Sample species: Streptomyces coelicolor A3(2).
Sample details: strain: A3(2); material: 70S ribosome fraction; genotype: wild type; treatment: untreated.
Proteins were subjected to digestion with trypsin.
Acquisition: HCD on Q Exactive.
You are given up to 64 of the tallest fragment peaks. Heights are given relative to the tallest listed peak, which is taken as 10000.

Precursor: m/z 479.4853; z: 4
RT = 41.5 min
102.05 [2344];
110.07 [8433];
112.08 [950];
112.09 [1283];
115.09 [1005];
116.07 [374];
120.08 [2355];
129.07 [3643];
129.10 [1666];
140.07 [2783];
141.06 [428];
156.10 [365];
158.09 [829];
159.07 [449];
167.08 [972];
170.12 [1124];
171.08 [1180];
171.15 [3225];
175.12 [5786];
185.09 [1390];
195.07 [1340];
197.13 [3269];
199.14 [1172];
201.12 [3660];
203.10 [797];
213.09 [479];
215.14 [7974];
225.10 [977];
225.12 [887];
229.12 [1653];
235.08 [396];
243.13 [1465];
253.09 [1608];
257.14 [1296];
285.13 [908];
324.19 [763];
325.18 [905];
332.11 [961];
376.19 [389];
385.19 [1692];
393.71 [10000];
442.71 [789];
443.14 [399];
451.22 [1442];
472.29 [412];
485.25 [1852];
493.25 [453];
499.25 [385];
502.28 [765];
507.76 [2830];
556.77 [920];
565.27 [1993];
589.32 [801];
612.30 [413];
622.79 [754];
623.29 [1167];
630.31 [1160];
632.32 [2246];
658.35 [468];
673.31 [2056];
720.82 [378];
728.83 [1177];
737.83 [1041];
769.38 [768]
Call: EIVVETDDIDHFGNRR, 99%
PTMs: none
Calculated monoisotopic mass: 1913.9232 Da
Precursor mass error: -5.8 ppm
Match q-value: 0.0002
Protein match: DNA-directed RNA polymerase subunit beta (rpoB, Q9L0L0)
Protein's organism: Streptomyces coelicolor
Neutral mass: 1913.912 Da
Order not shown by the fragments: E1-I2, G13-R15
Peak labels: y1 175.12, y4 502.28, y5++ 325.18, y6++ 393.71, y7++ 451.22, y8++ 507.76, y9++ 565.27, y10++ 622.79, y11++ 673.31, y12++ 737.83, b2 243.13, y1-NH3 158.09, y4-NH3 485.25, y5-NH3 632.32, y6-NH3 769.38, y6-NH3++ 385.19, y7-NH3++ 442.71, y8-NH3++ 499.25, y9-NH3++ 556.77, y12-H2O++ 728.83, b2-H2O 225.12, b3-H2O 324.19, a1 102.05, a2 215.14, internal VV-CO 171.15, internal VV 199.14, internal VE-CO 201.12, internal DH-CO 225.10, internal VE 229.12, internal DH 253.09, internal HF-CO 257.14, internal HF 285.13, internal TDD 332.11, H immonium 110.07, R-NH3 immonium 112.09, F immonium 120.08